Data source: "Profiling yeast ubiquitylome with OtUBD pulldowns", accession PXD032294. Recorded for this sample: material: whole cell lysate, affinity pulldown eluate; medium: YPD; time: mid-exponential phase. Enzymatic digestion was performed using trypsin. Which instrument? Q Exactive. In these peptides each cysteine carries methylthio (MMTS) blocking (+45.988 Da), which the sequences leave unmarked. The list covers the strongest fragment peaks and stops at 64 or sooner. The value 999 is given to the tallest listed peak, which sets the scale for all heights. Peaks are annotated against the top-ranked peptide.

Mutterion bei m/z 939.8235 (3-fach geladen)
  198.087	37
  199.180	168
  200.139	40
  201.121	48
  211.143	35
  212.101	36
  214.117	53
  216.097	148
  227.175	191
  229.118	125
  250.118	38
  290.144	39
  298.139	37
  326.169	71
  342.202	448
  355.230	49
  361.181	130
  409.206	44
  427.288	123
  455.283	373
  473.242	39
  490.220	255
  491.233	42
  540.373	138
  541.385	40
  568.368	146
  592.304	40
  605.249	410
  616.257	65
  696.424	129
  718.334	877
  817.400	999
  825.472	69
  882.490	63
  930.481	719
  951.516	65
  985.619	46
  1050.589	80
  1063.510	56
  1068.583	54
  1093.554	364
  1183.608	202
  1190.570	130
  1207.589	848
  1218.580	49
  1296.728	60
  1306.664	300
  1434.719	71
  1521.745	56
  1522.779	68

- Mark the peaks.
  198.087 int(SQ-H2O); 199.180 a2+; 201.121 int(LS); 214.117 int(VN); 216.097 int(SQ); 227.175 b2+; 229.118 int(LD); 290.144 y2+; 342.202 b3+; 355.230 int(LLQ); 361.181 y3+; 409.206 y7++; 427.288 a4+; 455.283 b4+; 490.220 y4+; 540.373 a5+; 568.368 b5+; 605.249 y5+; 696.424 b6+; 718.334 y6+; 817.400 y7+; 825.472 b7+; 882.490 b8+; 930.481 y8+; 951.516 b9-H2O+; 1050.589 b10-H2O+; 1068.583 b10+; 1093.554 y9+; 1183.608 b11+; 1190.570 y10-NH3+; 1207.589 y10+; 1306.664 y11+; 1434.719 y12+; 1521.745 y13+

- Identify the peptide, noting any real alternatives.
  {"LLDLLQEGSVDLSQVNYLVLDEADR": 0.99}